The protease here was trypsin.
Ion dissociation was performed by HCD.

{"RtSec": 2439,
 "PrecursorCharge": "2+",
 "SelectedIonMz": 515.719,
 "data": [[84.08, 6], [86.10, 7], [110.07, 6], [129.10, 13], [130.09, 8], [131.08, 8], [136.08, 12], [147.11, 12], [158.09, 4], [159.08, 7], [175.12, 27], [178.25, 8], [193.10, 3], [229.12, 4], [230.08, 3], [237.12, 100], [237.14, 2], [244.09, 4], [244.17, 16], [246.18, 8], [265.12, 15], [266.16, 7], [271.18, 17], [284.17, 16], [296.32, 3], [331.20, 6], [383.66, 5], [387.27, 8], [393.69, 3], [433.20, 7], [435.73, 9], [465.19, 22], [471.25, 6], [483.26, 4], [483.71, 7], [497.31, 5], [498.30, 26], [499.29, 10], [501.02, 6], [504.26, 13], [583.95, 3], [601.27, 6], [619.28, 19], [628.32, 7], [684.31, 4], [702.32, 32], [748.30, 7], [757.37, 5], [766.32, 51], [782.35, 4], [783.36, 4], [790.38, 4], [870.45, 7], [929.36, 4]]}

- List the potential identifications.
  TYM(ox)DGYHK [near certain, 99%]

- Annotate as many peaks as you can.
  147.11 is y1; 284.17 is y2; 504.26 is y4; 619.28 is y5; 766.32 is y6; 383.66 is y6++; 465.19 is y7++; 265.12 is b2; 129.10 is y1-H2O; 130.09 is y1-NH3; 266.16 is y2-H2O; 601.27 is y5-H2O; 702.32 is y6-CH4SO; 748.30 is y6-H2O; 433.20 is y7-CH4SO++; 237.12 is a2; 84.08 is imm K-NH3; 110.07 is imm H; 136.08 is imm Y